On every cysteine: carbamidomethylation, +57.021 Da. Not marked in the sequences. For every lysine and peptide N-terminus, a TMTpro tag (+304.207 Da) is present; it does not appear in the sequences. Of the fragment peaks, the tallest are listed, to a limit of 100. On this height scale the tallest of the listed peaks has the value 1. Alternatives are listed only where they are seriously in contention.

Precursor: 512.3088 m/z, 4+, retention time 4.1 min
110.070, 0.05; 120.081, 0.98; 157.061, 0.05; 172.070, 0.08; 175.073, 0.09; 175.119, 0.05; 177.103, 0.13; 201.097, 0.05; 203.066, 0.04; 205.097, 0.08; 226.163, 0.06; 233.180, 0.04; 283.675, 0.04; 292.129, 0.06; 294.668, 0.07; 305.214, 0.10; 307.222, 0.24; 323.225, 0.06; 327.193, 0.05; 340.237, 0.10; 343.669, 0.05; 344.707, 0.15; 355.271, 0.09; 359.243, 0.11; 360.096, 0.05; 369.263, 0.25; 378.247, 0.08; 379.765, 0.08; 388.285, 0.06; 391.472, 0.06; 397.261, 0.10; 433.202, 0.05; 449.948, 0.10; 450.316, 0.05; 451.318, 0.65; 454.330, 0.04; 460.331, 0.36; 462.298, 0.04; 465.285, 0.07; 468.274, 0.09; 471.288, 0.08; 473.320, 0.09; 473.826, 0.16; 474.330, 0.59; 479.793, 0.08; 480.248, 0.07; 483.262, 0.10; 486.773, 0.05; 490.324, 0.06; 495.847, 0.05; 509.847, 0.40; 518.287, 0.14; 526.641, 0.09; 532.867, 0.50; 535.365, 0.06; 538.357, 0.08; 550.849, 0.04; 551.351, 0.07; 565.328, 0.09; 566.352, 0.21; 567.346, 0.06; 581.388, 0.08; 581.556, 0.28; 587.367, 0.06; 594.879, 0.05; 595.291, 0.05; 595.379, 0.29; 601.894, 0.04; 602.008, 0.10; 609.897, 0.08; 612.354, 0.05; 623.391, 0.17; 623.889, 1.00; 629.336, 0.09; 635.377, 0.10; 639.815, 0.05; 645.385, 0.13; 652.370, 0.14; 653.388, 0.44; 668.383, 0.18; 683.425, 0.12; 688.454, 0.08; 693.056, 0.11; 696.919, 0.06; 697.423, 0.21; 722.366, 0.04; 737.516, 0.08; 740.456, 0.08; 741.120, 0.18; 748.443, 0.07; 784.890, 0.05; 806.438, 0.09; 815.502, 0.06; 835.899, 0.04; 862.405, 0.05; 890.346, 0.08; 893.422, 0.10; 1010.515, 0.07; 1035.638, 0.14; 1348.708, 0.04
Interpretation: KPIAGGGGFSDK
Estimated confidence: 0.99
Mods: only the fixed ones | Formula: C74[13C]21H155N17[15N]6O25 | Calculated monoisotopic mass: 2045.2091 Da | Error: -1.5 ppm | Intensity explained: 46% | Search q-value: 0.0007 | Protein's organism: Homo sapiens | Neutral mass: 2045.206 Da | Stretches of unproven order: P2-I3
Peak assignments:
m/z 120.081: imm. F
m/z 172.070: GGG internal
m/z 175.073: SD-CO internal
m/z 177.103: GF-CO internal
m/z 203.066: SD internal
m/z 205.097: GF internal
m/z 226.163: y1²⁺
m/z 283.675: y2²⁺
m/z 292.129: GFS internal
m/z 305.214: whole tag
m/z 327.193: y3²⁺
m/z 369.263: b1²⁺
m/z 451.318: y1
m/z 474.330: b3²⁺
m/z 509.847: b4²⁺
m/z 538.357: b5²⁺
m/z 566.352: y2
m/z 595.379: b7²⁺
m/z 623.889: b8²⁺
m/z 635.377: y3-H2O
m/z 653.388: y3
m/z 697.423: b9²⁺
m/z 737.516: b1
m/z 1010.515: y8-H2O

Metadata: Organism: Homo sapiens. Sample details: run type: fraction series; material: spinal cord tissue; extract: high-pH reversed-phase peptide fraction; fraction: 23. Proteins were cut into peptides with trypsin. Instrument: Orbitrap Astral; fragmentation: HCD.